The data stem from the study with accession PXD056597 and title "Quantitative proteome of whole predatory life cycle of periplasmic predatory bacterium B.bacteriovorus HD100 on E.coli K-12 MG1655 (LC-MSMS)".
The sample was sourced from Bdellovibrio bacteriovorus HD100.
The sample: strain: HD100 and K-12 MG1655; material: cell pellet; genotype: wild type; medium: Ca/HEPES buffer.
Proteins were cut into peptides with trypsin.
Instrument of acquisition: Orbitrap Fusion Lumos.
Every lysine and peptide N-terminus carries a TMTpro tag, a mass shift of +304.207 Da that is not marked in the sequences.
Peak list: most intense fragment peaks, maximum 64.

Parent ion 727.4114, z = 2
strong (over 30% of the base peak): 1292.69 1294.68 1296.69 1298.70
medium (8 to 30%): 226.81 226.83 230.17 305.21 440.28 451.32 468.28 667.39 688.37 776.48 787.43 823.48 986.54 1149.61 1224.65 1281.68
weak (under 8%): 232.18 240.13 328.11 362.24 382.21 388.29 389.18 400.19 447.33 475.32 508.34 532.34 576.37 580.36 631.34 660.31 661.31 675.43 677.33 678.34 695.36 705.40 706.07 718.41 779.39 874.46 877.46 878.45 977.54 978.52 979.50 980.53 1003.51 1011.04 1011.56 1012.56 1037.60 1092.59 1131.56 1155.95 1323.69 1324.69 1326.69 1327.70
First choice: YYGVSEK
Posterior probability: 99%
Mods: only the fixed ones
Chemical formula: C55[13C]14H106N10[15N]4O19
Calculated monoisotopic mass: 1452.8110 Da
Precursor mass error: -1.9 ppm
Explained intensity: 22%
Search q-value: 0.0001
Species: Bdellovibrio bacteriovorus
Stretches of unproven order: none
What each peak is: {"305.21": "whole tag", "440.28": "a1", "451.32": "y1", "468.28": "b1", "580.36": "y2", "631.34": "b2", "667.39": "y3", "688.37": "b3", "718.41": "precursor-H2O(2+)", "787.43": "b4", "823.48": "y5", "874.46": "b5", "986.54": "y6", "1003.51": "b6"}
Probable co-eluting peptide: GLTVTPYQNR, charge 2, m/z 726.91; its peaks: b2 475.32, b3 576.37, b4 675.43, y5 677.33, b5 776.48